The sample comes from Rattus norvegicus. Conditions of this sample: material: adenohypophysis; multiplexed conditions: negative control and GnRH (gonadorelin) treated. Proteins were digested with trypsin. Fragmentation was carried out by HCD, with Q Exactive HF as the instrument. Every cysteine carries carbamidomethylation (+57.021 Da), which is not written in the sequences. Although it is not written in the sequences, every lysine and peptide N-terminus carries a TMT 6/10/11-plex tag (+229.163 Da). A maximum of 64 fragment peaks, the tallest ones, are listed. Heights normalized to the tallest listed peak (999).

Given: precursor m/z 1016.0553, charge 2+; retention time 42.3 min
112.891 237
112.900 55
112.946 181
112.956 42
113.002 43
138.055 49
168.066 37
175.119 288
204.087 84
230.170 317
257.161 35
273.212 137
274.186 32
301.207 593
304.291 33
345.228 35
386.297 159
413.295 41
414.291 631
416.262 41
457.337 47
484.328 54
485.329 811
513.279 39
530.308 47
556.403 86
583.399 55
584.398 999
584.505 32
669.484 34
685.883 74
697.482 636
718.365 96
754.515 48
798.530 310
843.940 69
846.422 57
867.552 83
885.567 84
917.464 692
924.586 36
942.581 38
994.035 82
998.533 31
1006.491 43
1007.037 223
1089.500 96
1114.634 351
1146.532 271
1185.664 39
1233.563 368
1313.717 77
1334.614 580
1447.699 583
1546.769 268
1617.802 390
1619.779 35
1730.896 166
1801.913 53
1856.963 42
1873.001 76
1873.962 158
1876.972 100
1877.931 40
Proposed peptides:
- AIAVLTSGGDAQGMNAAVR | 90%
Modified residues: only the fixed ones
Molecular formula: C82[13C]4H148N25[15N]O28S
Calculated monoisotopic mass: 2030.0782 Da
Precursor error: +8.8 ppm
Intensity explained: 84%
Backbone bonds with an ion: 16 of 18
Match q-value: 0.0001
Labelled peaks:
112.891 237 <?>
112.900 55 <?>
112.946 181 <?>
112.956 42 <?>
113.002 43 <?>
138.055 49 <?>
168.066 37 <?>
175.119 288 <y1>
204.087 84 <?>
230.170 317 <whole tag>
257.161 35 <y2-NH3>
273.212 137 <a1>
274.186 32 <y2>
301.207 593 <b1>
304.291 33 <?>
345.228 35 <y3>
386.297 159 <a2>
413.295 41 <?>
414.291 631 <b2>
416.262 41 <y4>
457.337 47 <a3>
484.328 54 <?>
485.329 811 <b3>
513.279 39 <y5-NH3>
530.308 47 <y5>
556.403 86 <a4>
583.399 55 <?>
584.398 999 <b4>
584.505 32 <?>
669.484 34 <a5>
685.883 74 <?>
697.482 636 <b5>
718.365 96 <y7>
754.515 48 <?>
798.530 310 <b6>
843.940 69 <?>
846.422 57 <y8>
867.552 83 <b7-H2O>
885.567 84 <b7>
917.464 692 <y9>
924.586 36 <?>
942.581 38 <b8>
994.035 82 <?>
998.533 31 <?>
1006.491 43 <?>
1007.037 223 <precursor-H2O++>
1089.500 96 <?>
1114.634 351 <b10>
1146.532 271 <y12>
1185.664 39 <b11>
1233.563 368 <y13>
1313.717 77 <b12>
1334.614 580 <y14>
1447.699 583 <y15>
1546.769 268 <y16>
1617.802 390 <y17>
1619.779 35 <?>
1730.896 166 <y18>
1801.913 53 <?>
1856.963 42 <b18>
1873.001 76 <?>
1873.962 158 <?>
1876.972 100 <?>
1877.931 40 <?>